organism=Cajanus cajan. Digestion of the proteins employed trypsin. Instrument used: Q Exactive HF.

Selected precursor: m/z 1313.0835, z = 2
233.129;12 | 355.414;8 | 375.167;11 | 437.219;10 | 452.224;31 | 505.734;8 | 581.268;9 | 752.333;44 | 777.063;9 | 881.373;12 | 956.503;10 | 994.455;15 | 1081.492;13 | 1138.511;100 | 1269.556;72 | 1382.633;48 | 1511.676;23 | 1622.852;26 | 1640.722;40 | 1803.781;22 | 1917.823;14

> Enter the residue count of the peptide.
Peptide length = 24 residues.

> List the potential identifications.
SGVFGPYNYEELMGSLEGNEGYGR, 0.99

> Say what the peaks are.
1138.51 y11, 1269.56 y12, 1382.63 y13, 752.33 y7, 1640.72 y15, 452.22 y4, 1511.68 y14, 1803.78 y16, 994.46 y9, 1917.82 y17, 1081.49 y10, 881.37 y8, 375.17 int. PYN, 581.27 y5